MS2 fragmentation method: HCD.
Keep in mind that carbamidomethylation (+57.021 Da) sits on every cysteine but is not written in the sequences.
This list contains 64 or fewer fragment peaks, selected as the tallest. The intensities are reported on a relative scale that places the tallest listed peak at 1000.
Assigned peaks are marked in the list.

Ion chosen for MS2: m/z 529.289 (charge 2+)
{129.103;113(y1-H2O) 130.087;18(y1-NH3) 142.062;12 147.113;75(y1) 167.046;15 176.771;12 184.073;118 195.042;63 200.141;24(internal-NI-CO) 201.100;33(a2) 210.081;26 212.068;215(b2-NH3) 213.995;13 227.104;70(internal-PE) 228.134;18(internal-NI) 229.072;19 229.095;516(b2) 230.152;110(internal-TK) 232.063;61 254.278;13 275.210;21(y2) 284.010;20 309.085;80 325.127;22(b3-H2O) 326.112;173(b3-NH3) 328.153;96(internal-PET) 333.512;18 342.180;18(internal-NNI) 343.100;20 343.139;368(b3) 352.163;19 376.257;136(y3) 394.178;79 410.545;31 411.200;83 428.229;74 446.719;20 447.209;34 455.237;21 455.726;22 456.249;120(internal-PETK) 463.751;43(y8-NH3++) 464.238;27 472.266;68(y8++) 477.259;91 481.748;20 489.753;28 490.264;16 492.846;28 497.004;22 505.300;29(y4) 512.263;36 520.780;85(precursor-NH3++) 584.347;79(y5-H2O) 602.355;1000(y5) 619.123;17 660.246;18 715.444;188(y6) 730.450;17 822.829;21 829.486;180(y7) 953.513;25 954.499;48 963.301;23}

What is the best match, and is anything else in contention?
NNNIPETKK (confident, 99%)

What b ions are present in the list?
b2 and b3.

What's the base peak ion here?
The peak at m/z 602.355 is the ion y5, which here means the last 5 residues (PETKK), charge 1+.

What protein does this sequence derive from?
Amyloid-beta A4 precursor protein-binding family A member 2 (APBA2, Q99767), residues 339 to 347.